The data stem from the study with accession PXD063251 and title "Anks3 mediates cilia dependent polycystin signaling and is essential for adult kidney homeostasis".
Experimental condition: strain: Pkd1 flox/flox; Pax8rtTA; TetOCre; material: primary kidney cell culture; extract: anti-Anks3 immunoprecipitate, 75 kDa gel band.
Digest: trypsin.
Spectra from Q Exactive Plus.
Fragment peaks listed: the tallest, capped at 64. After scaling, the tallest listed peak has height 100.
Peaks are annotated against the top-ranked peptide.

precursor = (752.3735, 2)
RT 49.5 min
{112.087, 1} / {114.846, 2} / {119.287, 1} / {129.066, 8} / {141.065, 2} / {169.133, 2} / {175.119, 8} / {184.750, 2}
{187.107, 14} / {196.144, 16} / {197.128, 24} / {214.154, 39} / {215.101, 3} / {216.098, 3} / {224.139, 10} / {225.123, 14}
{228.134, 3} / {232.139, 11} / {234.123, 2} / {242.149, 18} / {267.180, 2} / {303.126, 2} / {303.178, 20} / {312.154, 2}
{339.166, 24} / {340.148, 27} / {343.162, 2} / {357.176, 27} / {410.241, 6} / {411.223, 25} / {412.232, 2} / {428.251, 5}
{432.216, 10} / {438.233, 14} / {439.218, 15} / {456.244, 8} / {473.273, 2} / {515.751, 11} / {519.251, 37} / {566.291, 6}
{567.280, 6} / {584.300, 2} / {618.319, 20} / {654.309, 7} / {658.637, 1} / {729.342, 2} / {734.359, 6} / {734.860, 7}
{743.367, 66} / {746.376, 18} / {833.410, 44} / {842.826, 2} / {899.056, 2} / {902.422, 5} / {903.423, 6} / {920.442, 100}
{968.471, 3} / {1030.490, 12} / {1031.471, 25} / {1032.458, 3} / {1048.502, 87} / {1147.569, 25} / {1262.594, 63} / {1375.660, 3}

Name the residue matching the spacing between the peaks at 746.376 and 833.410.
The two peaks differ by 87.034; this matches serine (S), residue mass 87.032.

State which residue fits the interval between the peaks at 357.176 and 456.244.
It works out to 99.068, which fits valine (V) (residue mass 99.068).

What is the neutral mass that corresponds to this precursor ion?
Computed: 1502.732 Da. Method: (m/z − 1.00728) × 2.

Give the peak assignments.
175.12 y1 +R, 232.14 y2 +G, 303.18 y3 +A, 432.22 y4 +E, 519.25 y5 +S, 618.32 y6 +V, 746.38 y7 +Q, 833.41 y8 +S, 920.44 y9 +S, 1048.50 y10 +Q, 1147.57 y11 +V, 1262.59 y12 +D, 242.15 b2 +QL, 357.18 b3 +D, 456.24 b4 +V, 584.30 b5 +Q, 903.42 y9-NH3, 1030.49 y10-H2O, 1031.47 y10-NH3, 515.75 y10-H2O++, 224.14 b2-H2O, 225.12 b2-NH3, 339.17 b3-H2O, 340.15 b3-NH3, 438.23 b4-H2O, 439.22 b4-NH3, 566.29 b5-H2O, 567.28 b5-NH3, 654.31 b6-NH3, 968.47 b9-NH3, 214.15 a2, 428.25 a4, 743.37 prec-H2O++, 129.07 int. AG, 187.11 int. VS, 215.10 int. DV, 216.10 int. QS, 228.13 int. VQ, 343.16 int. DVQ, 112.09 R-NH3 immonium

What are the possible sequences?
QLDVQSSQVSEAGR
P(correct): 0.99
Runners-up: none

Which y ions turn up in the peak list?
y1, y2, y3, y4, y5, y6, y7, y8, y9, y10, y11 and y12.

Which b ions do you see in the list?
b2, b3, b4 and b5.